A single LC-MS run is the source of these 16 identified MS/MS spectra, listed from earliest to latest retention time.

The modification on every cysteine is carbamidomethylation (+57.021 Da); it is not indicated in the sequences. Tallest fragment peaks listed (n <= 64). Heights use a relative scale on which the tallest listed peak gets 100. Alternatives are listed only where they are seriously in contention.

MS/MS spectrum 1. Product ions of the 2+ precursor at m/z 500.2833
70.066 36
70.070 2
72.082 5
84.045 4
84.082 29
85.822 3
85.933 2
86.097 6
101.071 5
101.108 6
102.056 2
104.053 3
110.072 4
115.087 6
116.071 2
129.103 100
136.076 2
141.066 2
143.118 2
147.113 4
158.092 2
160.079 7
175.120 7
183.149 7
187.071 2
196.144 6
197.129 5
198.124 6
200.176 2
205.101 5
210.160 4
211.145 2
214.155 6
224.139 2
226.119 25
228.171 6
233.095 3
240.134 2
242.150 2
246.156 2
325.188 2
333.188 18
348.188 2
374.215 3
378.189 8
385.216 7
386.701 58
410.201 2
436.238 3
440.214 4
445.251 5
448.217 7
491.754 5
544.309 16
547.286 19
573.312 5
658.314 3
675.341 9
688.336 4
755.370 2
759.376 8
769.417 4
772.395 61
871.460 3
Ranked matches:
  KVPQVDGTR	99%
Theoretical neutral mass: 998.5509 Da | Matched intensity: 58% | Precursor neutral mass: 998.552 Da
Assigned peaks: P immonium (70.07), V immonium (72.08), Q-NH3 immonium (84.05), K-NH3 immonium (84.08), Q immonium (101.07), a1 (101.11), y1-NH3 (158.09), y1 (175.12), internal-VP (197.13), internal-PQ-CO (198.12), a2 (200.18), b2-H2O (210.16), b2-NH3 (211.15), internal-PQ (226.12), b2 (228.17), b6-H2O(2+) (325.19), y3 (333.19), y7-NH3(2+) (378.19), y7(2+) (386.70), y8(2+) (436.24), internal-PQVD (440.21), y4 (448.22), y5 (547.29), y6-NH3 (658.31), y6 (675.34), y7-NH3 (755.37), y7 (772.40), y8 (871.46)

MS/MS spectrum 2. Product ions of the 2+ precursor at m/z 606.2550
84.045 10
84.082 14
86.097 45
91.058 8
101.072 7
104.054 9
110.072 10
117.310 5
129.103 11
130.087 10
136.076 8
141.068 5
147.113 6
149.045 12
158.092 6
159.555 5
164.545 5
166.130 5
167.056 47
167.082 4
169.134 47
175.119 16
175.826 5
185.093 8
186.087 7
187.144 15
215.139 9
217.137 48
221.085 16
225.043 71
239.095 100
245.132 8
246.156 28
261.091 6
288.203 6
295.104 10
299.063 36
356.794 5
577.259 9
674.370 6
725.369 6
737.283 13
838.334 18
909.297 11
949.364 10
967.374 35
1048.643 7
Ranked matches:
  LMETCSEDAR	99%
Theoretical neutral mass: 1210.4958 Da | Matched intensity: 32% | Precursor neutral mass: 1210.495 Da
Assigned peaks: E-H2O immonium (84.05), L/I immonium (86.10), M immonium (104.05), y1-NH3 (158.09), y1 (175.12), a2 (217.14), b2 (245.13), y2 (246.16), y5 (577.26), y6 (737.28), y7 (838.33), y8-H2O (949.36), y8 (967.37)

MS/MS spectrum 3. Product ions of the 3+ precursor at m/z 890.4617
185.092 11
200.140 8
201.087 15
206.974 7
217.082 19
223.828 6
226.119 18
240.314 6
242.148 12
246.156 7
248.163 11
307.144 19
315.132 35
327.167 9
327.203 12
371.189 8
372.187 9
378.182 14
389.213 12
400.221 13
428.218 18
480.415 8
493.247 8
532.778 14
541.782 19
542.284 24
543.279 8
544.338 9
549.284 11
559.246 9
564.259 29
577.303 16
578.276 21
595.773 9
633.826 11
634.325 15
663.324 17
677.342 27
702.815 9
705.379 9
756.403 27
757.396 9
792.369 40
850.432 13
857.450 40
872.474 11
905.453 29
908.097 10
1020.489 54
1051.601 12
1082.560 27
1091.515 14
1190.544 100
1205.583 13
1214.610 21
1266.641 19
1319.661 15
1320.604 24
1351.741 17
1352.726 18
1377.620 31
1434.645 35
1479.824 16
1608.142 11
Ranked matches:
  IQESGGSRPQIVVKPEDTAQPYNR	90%
Theoretical neutral mass: 2668.3569 Da | Matched intensity: 21% | Precursor neutral mass: 2668.363 Da
Assigned peaks: b2 (242.15), b3 (371.19), y4 (549.28), b11(2+) (577.30), y10(2+) (595.77), y5 (677.34), y10 (1190.54), y22(2+) (1214.61), b13 (1351.74), b14 (1479.82)
Probable second peptide in the scan: TDMGGDNADLDVNESTK/2 at m/z 891.38, with b2 (217.08), y2 (248.16), y5 (578.28), y7 (792.37), y8 (905.45), y9 (1020.49), y10 (1091.52), y13 (1377.62)

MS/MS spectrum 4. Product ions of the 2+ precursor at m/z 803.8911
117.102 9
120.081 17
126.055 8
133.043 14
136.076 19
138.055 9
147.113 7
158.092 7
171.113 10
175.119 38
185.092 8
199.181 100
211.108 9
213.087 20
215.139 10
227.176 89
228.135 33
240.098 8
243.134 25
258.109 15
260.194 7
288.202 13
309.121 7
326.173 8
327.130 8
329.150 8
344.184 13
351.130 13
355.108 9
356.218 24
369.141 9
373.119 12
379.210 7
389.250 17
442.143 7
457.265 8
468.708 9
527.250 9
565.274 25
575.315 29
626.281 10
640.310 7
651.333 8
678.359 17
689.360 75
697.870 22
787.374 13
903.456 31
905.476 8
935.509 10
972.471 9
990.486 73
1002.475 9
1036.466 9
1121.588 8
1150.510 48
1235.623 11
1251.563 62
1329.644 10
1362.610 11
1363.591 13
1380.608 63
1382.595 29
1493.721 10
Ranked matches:
  ILETCSVDNGETLR	99%
Theoretical neutral mass: 1605.7668 Da | Matched intensity: 63% | Precursor neutral mass: 1605.768 Da
Assigned peaks: C(cam) immonium (133.04), y1-NH3 (158.09), y1 (175.12), a2 (199.18), internal-TL (215.14), b2 (227.18), internal-LE (243.13), y2 (288.20), internal-LET-H2O (326.17), internal-LET (344.18), b3 (356.22), y3 (389.25), b4 (457.27), y5 (575.32), y11(2+) (626.28), y6 (689.36), y8 (903.46), y9-H2O (972.47), y9 (990.49), y10 (1150.51), y11 (1251.56), y12-H2O (1362.61), y12-NH3 (1363.59), y12 (1380.61)

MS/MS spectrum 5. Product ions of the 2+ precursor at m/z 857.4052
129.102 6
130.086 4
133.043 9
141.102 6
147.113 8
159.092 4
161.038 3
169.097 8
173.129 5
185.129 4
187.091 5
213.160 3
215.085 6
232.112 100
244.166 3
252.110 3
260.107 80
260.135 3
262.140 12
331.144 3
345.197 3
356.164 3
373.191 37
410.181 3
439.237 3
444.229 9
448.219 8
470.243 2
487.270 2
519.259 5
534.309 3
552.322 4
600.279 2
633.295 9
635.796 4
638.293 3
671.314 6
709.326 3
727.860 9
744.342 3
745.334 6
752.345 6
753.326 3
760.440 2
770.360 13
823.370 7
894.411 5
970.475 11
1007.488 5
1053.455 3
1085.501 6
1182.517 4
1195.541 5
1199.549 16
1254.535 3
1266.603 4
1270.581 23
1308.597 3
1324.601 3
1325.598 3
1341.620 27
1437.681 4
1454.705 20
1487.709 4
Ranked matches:
  CVLAANDLSHNAWDK	99%
Theoretical neutral mass: 1712.7941 Da | Matched intensity: 82% | Precursor neutral mass: 1712.796 Da
Assigned peaks: y1-H2O (129.10), y1-NH3 (130.09), a1 (133.04), y1 (147.11), W immonium (159.09), internal-LA (185.13), internal-VL (213.16), a2 (232.11), internal-HN (252.11), b2 (260.11), y2 (262.14), a3 (345.20), b3 (373.19), internal-SHNA (410.18), b4 (444.23), y3 (448.22), y4 (519.26), y10(2+) (600.28), y5 (633.30), y11(2+) (635.80), y12(2+) (671.31), y13(2+) (727.86), b7 (744.34), y6-H2O (752.35), y6-NH3 (753.33), y6 (770.36), y8 (970.48), y9 (1085.50), y10-NH3 (1182.52), y10 (1199.55), b12 (1266.60), y11 (1270.58), y12-NH3 (1324.60), y12-NH3 13C (1325.60), y12 (1341.62), y13-NH3 (1437.68), y13 (1454.71)

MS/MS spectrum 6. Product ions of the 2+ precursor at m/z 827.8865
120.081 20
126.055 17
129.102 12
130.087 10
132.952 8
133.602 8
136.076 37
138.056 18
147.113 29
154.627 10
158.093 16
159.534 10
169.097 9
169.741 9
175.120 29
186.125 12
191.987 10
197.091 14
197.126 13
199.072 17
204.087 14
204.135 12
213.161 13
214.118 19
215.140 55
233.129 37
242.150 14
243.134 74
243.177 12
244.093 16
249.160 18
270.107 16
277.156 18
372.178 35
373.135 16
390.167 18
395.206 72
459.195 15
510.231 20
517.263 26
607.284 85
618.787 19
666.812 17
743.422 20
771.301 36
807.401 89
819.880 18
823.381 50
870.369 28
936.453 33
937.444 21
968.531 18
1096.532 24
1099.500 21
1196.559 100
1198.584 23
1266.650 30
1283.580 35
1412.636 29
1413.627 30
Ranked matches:
  IEESPYESLPDYGR	99%
Theoretical neutral mass: 1653.7522 Da | Matched intensity: 48% | Precursor neutral mass: 1653.758 Da
Assigned peaks: Y immonium (136.08), y1-NH3 (158.09), y1 (175.12), a2 (215.14), b2 (243.13), b3 (372.18), internal-PYE (390.17), y3 (395.21), y4 (510.23), y5 (607.28), y7 (807.40), y8 (936.45), y9 (1099.50), y10 (1196.56), y11 (1283.58), y12 (1412.64)

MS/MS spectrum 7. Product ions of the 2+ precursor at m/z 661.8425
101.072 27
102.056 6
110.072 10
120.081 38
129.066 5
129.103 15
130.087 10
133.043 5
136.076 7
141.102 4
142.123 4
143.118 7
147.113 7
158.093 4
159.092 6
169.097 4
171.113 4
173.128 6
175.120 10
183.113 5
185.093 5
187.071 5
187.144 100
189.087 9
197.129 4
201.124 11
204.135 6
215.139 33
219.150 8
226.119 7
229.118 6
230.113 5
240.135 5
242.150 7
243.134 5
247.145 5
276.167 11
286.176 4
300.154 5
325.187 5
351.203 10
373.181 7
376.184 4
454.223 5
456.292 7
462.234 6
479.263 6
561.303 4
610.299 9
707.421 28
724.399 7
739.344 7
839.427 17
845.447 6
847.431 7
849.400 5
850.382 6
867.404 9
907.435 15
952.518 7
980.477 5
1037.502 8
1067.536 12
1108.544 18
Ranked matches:
  TIAGLQEMQFGK	99%
Theoretical neutral mass: 1321.6700 Da | Matched intensity: 56% | Precursor neutral mass: 1321.670 Da
Assigned peaks: Q immonium (101.07), E immonium (102.06), F immonium (120.08), internal-AG (129.07), y1-H2O (129.10), y1-NH3 (130.09), internal-GL-CO (143.12), y1 (147.11), internal-GL (171.11), a2 (187.14), b2-H2O (197.13), y2 (204.14), b2 (215.14), internal-LQ (242.15), b3 (286.18), b4-H2O (325.19), y3 (351.20), y4-NH3 (462.23), y4 (479.26), y5 (610.30), y6 (739.34), y7-H2O (849.40), y7-NH3 (850.38), y7 (867.40), y9 (1037.50), y10 (1108.54)

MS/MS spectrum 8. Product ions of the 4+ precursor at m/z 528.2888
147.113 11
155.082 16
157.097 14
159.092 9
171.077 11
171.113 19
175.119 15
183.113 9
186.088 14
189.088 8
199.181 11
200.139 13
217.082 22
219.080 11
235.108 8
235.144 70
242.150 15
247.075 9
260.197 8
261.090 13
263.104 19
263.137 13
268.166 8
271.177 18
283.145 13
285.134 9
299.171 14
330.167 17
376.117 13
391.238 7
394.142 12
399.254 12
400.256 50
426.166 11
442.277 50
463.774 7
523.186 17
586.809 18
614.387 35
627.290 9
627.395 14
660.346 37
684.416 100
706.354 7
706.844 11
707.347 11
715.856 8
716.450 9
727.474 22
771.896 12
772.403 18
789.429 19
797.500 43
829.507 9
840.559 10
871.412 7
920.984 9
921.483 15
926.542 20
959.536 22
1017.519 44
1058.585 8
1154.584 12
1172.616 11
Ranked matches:
  IGVGGALIQFHPTYHQMLK	90%
Theoretical neutral mass: 2109.1194 Da | Matched intensity: 16% | Precursor neutral mass: 2109.126 Da
Assigned peaks: y1 (147.11), b2 (171.11), y2 (260.20), y3 (391.24), y11-H2O(2+) (706.35), y11-NH3(2+) (706.84), y11-NH3(2+) 13C (707.35), y12(2+) (771.90), y12(2+) 13C (772.40), y16(2+) (920.98), y16(2+) 13C (921.48), y8 (1017.52), y9 (1154.58)
Probable second peptide in the scan: VYFDMEIGGKPIGR/3 at m/z 527.94, with y1 (175.12), b2 (263.14), y4 (442.28), y6 (627.40), y7 (684.42), y8 (797.50), y9 (926.54), y11 (1172.62)

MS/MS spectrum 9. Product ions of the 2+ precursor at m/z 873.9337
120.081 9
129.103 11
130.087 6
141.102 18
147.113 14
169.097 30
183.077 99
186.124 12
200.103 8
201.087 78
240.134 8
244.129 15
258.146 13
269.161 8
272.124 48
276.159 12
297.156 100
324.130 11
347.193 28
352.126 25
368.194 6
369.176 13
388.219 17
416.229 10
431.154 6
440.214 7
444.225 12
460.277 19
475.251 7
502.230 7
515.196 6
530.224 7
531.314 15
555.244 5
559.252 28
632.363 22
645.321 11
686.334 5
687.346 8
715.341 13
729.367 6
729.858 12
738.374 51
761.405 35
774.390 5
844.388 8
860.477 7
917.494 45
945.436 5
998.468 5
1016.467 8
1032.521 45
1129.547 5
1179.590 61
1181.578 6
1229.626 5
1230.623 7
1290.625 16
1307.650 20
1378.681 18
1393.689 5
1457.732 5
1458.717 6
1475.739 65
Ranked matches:
  (ac)-SAAPAQFDGVETALAEK	99%
Theoretical neutral mass: 1745.8472 Da | Matched intensity: 85% | Precursor neutral mass: 1745.853 Da
Assigned peaks: F immonium (120.08), y1-H2O (129.10), y1-NH3 (130.09), internal-AP-CO (141.10), y1 (147.11), internal-AP (169.10), b2-H2O (183.08), internal-AQ (200.10), b2 (201.09), internal-AAP (240.13), a3 (244.13), y2-H2O (258.15), b3 (272.12), y2 (276.16), internal-PAQ (297.16), y3 (347.19), internal-APAQ (368.19), b4 (369.18), b5 (440.21), internal-PAQF (444.23), y4 (460.28), y5 (531.31), internal-PAQFD (559.25), y6 (632.36), y12-H2O(2+) (645.32), a7 (687.35), b7 (715.34), y14-H2O(2+) (729.37), y14-NH3(2+) (729.86), y14(2+) (738.37), y7 (761.41), y8 (860.48), y9 (917.49), y10 (1032.52), y11 (1179.59), y12-NH3 (1290.63), y12 (1307.65), y13 (1378.68), y14-H2O (1457.73), y14-NH3 (1458.72), y14 (1475.74)

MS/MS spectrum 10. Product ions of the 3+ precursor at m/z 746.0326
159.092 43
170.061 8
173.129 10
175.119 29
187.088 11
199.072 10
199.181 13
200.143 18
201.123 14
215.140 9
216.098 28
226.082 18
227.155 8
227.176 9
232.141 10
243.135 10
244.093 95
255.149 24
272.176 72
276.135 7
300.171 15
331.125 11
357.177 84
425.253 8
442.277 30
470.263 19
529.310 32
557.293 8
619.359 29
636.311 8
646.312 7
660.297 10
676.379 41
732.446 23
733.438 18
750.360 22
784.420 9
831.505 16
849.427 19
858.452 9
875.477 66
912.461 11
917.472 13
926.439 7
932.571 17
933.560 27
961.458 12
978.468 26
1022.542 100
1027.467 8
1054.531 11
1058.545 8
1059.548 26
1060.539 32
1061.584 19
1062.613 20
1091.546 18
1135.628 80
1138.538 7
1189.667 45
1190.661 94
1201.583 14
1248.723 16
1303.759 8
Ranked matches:
  ISNACGTFALFHSLANLEDR	90%
Theoretical neutral mass: 2235.0743 Da | Matched intensity: 7% | Precursor neutral mass: 2235.076 Da
Assigned peaks: a2 (173.13), y1 (175.12), b2 (201.12), y5 (646.31), y8 (917.47), y17(2+) (961.46), y9 (1054.53), y10 (1201.58)

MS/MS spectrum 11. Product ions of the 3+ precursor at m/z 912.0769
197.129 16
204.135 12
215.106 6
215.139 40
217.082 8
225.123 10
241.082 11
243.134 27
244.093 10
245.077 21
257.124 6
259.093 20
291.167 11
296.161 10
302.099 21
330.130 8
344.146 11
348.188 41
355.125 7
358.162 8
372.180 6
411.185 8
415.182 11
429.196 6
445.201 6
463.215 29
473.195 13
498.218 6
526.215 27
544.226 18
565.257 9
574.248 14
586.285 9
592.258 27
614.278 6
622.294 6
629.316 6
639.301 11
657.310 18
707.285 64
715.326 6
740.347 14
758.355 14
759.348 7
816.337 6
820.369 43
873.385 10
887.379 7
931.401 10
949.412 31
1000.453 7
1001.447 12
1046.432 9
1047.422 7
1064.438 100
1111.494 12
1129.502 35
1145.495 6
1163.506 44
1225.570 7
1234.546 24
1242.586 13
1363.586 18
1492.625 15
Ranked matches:
  EIADDLTDQQLEEAVDEIDEDGSGK	99%
Theoretical neutral mass: 2733.1988 Da | Matched intensity: 88% | Precursor neutral mass: 2733.209 Da
Assigned peaks: y2 (204.14), a2 (215.14), internal-TD (217.08), b2-H2O (225.12), internal-EE-H2O (241.08), b2 (243.13), internal-DQ (244.09), internal-DE (245.08), internal-QQ (257.12), internal-EE (259.09), y3 (291.17), b3-H2O (296.16), internal-ADD (302.10), internal-EEA (330.13), internal-DDL (344.15), y4 (348.19), internal-DEI (358.16), b4-H2O (411.19), internal-IADD (415.18), b4 (429.20), y5-H2O (445.20), y5 (463.22), b5-H2O (526.22), b5 (544.23), y6-H2O (574.25), y6 (592.26), a6 (629.32), b6-H2O (639.30), b6 (657.31), y7 (707.29), b7-H2O (740.35), b7 (758.36), y8 (820.37), b8 (873.39), y9 (949.41), b9 (1001.45), y10-H2O (1046.43), y10-NH3 (1047.42), y10 (1064.44), b10-H2O (1111.49), b10 (1129.50), y11-H2O (1145.50), y11 (1163.51), b11-NH3 (1225.57), y12 (1234.55), b11 (1242.59), y13 (1363.59), y14 (1492.63)

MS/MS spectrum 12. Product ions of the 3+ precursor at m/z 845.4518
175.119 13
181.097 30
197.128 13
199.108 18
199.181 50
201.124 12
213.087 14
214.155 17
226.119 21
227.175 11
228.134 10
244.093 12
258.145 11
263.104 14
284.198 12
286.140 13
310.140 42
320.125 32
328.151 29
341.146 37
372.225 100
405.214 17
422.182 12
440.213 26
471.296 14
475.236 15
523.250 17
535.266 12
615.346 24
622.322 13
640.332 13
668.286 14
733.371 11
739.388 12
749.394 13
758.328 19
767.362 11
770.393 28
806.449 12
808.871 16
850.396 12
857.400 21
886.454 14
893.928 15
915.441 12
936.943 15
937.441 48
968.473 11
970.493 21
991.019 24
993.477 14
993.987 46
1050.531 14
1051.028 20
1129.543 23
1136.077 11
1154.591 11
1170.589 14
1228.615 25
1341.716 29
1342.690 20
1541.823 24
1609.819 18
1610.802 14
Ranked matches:
  LIPTEPDQVTVIVNEFHMVPQK	90%
Theoretical neutral mass: 2533.3250 Da | Matched intensity: 40% | Precursor neutral mass: 2533.334 Da
Assigned peaks: a2 (199.18), b2 (227.18), y2-NH3 (258.15), internal-PTE-H2O (310.14), internal-PTE (328.15), internal-PDQ (341.15), y3 (372.23), internal-PDQV (440.21), y4 (471.30), internal-PDQVTV (640.33), internal-PTEPDQ (668.29), y6 (739.39), y7 (886.45), y17(2+) (991.02), y9 (1129.54), y20(2+) (1154.59), y10 (1228.62), y11 (1341.72), y13 (1541.82)

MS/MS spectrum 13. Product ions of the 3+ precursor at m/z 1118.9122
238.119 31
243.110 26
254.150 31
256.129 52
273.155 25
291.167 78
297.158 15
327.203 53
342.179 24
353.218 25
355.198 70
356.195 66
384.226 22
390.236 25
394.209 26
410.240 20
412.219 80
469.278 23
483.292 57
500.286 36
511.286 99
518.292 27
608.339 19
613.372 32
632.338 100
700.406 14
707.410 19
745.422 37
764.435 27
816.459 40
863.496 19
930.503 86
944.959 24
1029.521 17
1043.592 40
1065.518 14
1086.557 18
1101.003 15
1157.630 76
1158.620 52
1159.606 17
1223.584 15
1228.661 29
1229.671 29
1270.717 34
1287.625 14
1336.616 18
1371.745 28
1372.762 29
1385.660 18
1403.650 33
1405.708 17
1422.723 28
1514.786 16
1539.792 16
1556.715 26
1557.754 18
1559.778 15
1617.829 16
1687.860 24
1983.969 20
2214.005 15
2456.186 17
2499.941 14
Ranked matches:
  GVPSAVPGVVFLSGGQSEEDATLNLNAINQVSGK	98%
Theoretical neutral mass: 3353.7103 Da | Matched intensity: 68% | Precursor neutral mass: 3353.715 Da
Assigned peaks: internal-PSA-H2O (238.12), internal-NQ (243.11), b3 (254.15), internal-PSA (256.13), y3-H2O (273.16), y3 (291.17), internal-NLN (342.18), internal-VPGV (353.22), internal-VPSA (355.20), internal-INQ (356.20), a5 (384.23), y4 (390.24), b5-H2O (394.21), b5 (412.22), a6 (483.29), y5-H2O (500.29), b6 (511.29), y5 (518.29), b7 (608.34), internal-PGVVFL (613.37), y6 (632.34), y7 (745.42), b9 (764.44), y8 (816.46), b10 (863.50), y9 (930.50), y10 (1043.59), y11 (1157.63), y12 (1270.72), y25-NH3(2+) (1287.63), y13 (1371.75), y28(2+) (1422.72), b21 (1983.97)

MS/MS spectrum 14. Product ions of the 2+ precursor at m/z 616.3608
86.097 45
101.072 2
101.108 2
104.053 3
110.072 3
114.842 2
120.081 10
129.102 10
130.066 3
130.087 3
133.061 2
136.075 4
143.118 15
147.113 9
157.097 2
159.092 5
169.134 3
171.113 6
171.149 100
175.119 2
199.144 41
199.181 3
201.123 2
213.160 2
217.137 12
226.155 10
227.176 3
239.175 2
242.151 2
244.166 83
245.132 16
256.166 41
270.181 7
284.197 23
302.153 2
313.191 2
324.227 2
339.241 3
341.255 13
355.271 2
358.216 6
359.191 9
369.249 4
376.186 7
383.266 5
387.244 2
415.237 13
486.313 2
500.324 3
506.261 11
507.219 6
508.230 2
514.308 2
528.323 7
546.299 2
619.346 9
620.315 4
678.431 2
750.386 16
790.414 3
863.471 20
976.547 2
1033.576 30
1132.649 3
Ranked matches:
  VVGILMIFDPK	99%
Theoretical neutral mass: 1230.7046 Da | Matched intensity: 88% | Precursor neutral mass: 1230.707 Da
Assigned peaks: L/I immonium (86.10), K immonium (101.11), M immonium (104.05), F immonium (120.08), y1-H2O (129.10), y1-NH3 (130.09), internal-GI-CO (143.12), y1 (147.11), internal-VG (157.10), internal-GI (171.11), a2 (171.15), b2 (199.14), internal-IL-CO (199.18), internal-LM-CO (217.14), y2-H2O (226.16), internal-IL (227.18), y2 (244.17), internal-LM (245.13), b3 (256.17), internal-VGI (270.18), internal-GIL (284.20), a4 (341.26), internal-ILM (358.22), y3 (359.19), b4 (369.25), internal-IFD (376.19), internal-VGIL (383.27), internal-GILM (415.24), y4 (506.26), y5 (619.35), y6 (750.39), y7 (863.47), y8 (976.55), y9 (1033.58), y10 (1132.65)

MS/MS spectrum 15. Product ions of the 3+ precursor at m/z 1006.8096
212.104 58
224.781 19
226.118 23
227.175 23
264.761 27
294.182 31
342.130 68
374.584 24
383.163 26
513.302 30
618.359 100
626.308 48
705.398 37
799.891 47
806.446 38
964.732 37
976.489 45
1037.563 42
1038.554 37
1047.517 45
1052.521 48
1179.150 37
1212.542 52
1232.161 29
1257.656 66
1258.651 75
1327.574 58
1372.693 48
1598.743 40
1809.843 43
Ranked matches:
  ILANPQSVVDMFVNYDCDMTSPNLFK	90%
Theoretical neutral mass: 3017.3973 Da | Matched intensity: 33% | Precursor neutral mass: 3017.407 Da
Assigned peaks: b2 (227.18), y2 (294.18), y5 (618.36), y6 (705.40), y7 (806.45), b10 (1037.56), y9 (1052.52), y10 (1212.54), y11 (1327.57)

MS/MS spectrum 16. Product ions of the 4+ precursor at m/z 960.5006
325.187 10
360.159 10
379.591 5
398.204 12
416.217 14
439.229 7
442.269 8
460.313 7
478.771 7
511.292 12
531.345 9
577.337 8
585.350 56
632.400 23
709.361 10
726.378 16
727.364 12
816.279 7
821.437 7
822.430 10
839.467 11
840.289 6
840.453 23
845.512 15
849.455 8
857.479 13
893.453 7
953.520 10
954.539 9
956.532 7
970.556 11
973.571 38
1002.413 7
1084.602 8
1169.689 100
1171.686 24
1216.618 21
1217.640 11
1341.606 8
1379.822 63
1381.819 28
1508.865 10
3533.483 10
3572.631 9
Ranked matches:
  LSNTINTLLMDLGLDDEEGTNAEPIPVQNVTASILK	90%
Theoretical neutral mass: 3837.9558 Da | Matched intensity: 74% | Precursor neutral mass: 3837.973 Da
Assigned peaks: internal-PVQ (325.19), internal-LMD (360.16), b4-H2O (398.20), b4 (416.22), internal-PVQN (439.23), internal-INTL (442.27), y4 (460.31), y9-NH3(2+) (478.77), b5-H2O (511.29), y5 (531.35), y11(2+) (585.35), y6 (632.40), b7-H2O (726.38), b7-NH3 (727.36), b8-H2O (839.47), b8-NH3 (840.45), y8 (845.51), b8 (857.48), b9-NH3 (953.52), y9-NH3 (956.53), b9 (970.56), y9 (973.57), y11 (1169.69), b11 (1216.62), y13 (1379.82), y14 (1508.87)

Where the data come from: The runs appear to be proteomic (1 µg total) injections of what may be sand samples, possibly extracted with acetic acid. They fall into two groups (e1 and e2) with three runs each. Digestion: trypsin. Frag. method: HCD.